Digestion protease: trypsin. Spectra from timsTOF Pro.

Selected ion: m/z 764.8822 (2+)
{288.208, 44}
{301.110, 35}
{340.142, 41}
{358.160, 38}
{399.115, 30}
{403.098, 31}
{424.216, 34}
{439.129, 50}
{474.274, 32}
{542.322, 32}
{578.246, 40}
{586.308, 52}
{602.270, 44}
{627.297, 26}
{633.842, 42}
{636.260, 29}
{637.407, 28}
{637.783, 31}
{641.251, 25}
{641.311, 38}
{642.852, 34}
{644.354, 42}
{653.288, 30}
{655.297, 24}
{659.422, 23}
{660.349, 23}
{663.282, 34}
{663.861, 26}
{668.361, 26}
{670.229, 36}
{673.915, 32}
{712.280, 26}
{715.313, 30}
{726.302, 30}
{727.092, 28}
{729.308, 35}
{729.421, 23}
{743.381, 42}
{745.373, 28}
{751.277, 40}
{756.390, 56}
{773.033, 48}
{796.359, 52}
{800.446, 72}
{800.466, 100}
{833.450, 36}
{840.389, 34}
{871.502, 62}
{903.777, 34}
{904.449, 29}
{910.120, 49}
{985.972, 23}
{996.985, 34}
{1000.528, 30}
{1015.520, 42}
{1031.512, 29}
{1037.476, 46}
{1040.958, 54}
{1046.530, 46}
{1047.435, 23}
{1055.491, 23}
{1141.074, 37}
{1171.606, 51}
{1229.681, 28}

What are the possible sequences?
DEIGNEAAALADAIR, high, 99%

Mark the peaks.
288.208 (y2), 474.274 (y4), 729.421 (y7), 800.466 (y8), 871.502 (y9), 1000.528 (y10), 1171.606 (y12), 586.308 (y12^2), 642.852 (y13^2), 358.160 (b3), 729.308 (b7), 1055.491 (b11), 633.842 (y13-H2O^2), 641.251 (b6-NH3), 712.280 (b7-NH3), 1037.476 (b11-H2O)